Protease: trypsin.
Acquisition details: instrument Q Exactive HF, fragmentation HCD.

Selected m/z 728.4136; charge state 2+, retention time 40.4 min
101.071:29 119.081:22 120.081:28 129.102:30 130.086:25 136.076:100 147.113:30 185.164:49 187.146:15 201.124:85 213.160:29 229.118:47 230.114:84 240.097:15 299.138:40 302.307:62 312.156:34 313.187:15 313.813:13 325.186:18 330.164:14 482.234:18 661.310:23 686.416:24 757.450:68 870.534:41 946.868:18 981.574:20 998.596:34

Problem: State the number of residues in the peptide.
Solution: The peptide has 13 residues.

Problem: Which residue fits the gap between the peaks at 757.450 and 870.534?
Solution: The residue mass of leucine or isoleucine (L/I) is 113.084, which matches the gap of 113.084.

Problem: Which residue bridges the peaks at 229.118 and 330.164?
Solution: With a residue mass of 101.048, threonine (T) matches the gap of 101.046.

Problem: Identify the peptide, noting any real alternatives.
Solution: DLTQQIALQNALK
Match probability: 0.99
Other contenders: n/a

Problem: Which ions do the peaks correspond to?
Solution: 201.124 a2 | 230.114 internal TQ | 757.450 y7 | 229.118 b2 | 870.534 y8 | 312.156 b3-H2O | 998.596 y9 | 147.113 y1 | 129.102 y1-H2O | 101.071 Q immonium | 130.086 y1-NH3 | 686.416 y6 | 981.574 y9-NH3 | 313.187 internal QIA | 330.164 b3

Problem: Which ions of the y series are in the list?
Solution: y1, y6, y7, y8 and y9.

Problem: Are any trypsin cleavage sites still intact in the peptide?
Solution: No missed sites.